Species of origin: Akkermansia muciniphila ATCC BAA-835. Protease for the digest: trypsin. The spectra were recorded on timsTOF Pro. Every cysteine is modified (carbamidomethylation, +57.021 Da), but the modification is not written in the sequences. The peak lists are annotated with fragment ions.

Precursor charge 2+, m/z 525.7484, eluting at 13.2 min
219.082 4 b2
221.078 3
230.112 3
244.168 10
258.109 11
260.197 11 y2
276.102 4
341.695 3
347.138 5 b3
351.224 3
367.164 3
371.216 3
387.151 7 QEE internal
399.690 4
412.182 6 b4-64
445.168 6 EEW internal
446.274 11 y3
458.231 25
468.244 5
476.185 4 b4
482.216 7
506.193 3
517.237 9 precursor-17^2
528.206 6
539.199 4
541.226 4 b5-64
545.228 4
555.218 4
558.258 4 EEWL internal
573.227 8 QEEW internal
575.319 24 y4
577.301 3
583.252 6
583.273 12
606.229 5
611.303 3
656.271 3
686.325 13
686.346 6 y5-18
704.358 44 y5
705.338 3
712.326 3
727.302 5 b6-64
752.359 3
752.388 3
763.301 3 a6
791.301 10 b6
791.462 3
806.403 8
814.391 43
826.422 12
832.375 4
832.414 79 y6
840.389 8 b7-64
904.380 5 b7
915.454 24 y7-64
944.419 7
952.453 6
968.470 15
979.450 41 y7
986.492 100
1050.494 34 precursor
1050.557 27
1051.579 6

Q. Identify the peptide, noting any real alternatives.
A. AM(ox)QEEWLK
Posterior probability: 0.99

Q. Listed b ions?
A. b2, b3, b4, b6 and b7.

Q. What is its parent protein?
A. EF hand (AMLFYP55_00593, A0A6N2TU16), residues 136 to 143 (other genes whose proteins hold it: 2).